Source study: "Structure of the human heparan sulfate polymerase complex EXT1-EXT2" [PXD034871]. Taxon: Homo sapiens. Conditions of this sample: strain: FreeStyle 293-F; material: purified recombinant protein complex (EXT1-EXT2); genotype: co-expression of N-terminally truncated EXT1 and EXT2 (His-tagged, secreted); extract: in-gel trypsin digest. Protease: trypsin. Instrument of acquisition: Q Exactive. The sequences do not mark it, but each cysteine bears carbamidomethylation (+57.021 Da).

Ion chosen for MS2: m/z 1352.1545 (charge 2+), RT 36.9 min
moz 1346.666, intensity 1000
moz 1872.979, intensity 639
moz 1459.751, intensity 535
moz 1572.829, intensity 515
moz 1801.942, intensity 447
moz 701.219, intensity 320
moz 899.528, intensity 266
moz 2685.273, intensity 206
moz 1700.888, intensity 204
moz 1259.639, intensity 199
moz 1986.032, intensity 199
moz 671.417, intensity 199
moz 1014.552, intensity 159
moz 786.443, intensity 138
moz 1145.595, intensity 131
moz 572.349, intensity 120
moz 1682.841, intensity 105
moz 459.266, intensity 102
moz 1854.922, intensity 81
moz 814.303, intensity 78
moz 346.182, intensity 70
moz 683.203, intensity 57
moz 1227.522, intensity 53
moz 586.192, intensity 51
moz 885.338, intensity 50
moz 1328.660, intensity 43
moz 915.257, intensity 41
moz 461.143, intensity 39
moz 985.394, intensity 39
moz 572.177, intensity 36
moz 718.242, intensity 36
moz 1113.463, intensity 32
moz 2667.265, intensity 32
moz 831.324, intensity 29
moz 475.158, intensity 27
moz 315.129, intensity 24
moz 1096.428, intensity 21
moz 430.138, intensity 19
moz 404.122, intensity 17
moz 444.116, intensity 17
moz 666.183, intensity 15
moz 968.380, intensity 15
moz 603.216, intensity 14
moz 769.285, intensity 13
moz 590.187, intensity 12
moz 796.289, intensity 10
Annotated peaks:
315.129,b3
346.182,y4
404.122,internal CQD
459.266,y5
461.143,internal GCQD
475.158,b4
572.349,y6
586.192,b5-NH3
603.216,b5
671.417,y7
701.219,b6-NH3
718.242,b6
786.443,y8
814.303,b7-NH3
831.324,b7
885.338,b8-NH3
899.528,y9
985.394,b9-H2O
1014.552,y10
1113.463,b10-H2O
1145.595,y11
1227.522,b11-NH3
1259.639,y12
1328.660,y13-H2O
1346.666,y13
1459.751,y14
1572.829,y15
1700.888,y16
1801.942,y17
1872.979,y18
What it could be:
* QEGCQDIATQLISNMDIDVILGGGR (99%)
Mods: only the fixed ones; Error: -2.2 ppm; Bonds covered: 19 of 24; Neutral mass: 2702.294 Da